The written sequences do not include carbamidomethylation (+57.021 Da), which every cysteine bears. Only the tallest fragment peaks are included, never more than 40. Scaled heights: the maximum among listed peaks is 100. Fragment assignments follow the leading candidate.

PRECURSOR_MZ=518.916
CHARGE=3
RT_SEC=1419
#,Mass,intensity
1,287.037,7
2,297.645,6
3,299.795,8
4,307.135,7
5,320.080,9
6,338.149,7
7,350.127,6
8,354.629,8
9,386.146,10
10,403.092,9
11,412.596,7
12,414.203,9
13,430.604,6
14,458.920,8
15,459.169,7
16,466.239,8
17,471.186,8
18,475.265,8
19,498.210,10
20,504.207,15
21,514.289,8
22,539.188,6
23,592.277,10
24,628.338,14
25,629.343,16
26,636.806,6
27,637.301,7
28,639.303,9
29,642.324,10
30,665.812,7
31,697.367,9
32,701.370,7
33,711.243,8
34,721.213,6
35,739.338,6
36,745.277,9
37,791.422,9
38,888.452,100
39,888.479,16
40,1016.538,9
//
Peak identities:
514.289 y4
628.338 y5 +N
888.452 y7 +PY
1016.538 y8 +K
539.188 b4
636.806 y10-H2O 2+
637.301 y10-NH3 2+
504.207 internal PYNE
Candidate: YTCNKPYNEIPR, probability 90%
Chemical formula: C68H103N19O21S
Calculated monoisotopic mass: 1553.7297 Da
Matched intensity: 38%
Observed mass: 1553.726 Da
Residues the ladder does not order: Y1-N4, P6-Y7, E9-R12

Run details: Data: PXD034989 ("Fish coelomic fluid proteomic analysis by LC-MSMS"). Cleaved with trypsin. Spectra were acquired on timsTOF Pro.